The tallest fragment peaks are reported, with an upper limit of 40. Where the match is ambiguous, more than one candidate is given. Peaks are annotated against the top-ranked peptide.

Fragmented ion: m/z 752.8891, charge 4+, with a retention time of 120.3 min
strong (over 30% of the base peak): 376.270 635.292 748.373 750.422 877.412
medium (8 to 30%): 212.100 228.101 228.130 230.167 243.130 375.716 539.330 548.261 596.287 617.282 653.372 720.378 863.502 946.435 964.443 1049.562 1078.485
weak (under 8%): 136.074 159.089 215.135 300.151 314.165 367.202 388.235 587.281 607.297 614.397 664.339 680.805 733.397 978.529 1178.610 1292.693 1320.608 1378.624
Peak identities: 376.270 is y1 +K(tmt) | 539.330 is y2 +Y | 653.372 is y3 +N | 750.422 is y4 +P | 375.716 is y4^2 | 863.502 is y5 +L | 978.529 is y6 +D | 1049.562 is y7 +A | 1178.610 is y8 +E | 388.235 is b2 +(tmt)-SA | 548.261 is b3 +C(cam) | 635.292 is b4 +S | 748.373 is b5 +L | 877.412 is b6 +E | 964.443 is b7 +S | 1078.485 is b8 +N | 1320.608 is b10 +LE | 733.397 is y4-17 | 367.202 is y4-17^2 | 617.282 is b4-18 | 946.435 is b7-18 | 607.297 is a4 | 720.378 is a5 | 212.100 is internal-PN | 215.135 is internal-LE-28 | 228.130 is internal-NL | 243.130 is internal-LE | 300.151 is internal-LEG | 314.165 is internal-LEA | 136.074 is Y immonium | 230.167 is intact tag
Likeliest peptide: (tmt)-SAC(cam)SLESNLEGLAGVLEADLPNYK(tmt) (high, 99%)
Formula: C125[13C]8H216N30[15N]2O44S | Monoisotopic mass: 3007.5578 Da | Cleavages seen: 16 of 23 | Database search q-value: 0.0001 | Protein: Nuclear cap-binding protein subunit 1 (Ncbp1, Q3UYV9) | Species: Mus musculus

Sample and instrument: Organism: Mus musculus. The sample: run type: fraction series; material: striatum; mixed conditions: vehicle + L-dopa and sitagliptin + L-dopa; fraction: fraction 01. Digestion: trypsin. MS2 spectra: HCD, acquired on Orbitrap Exploris 240.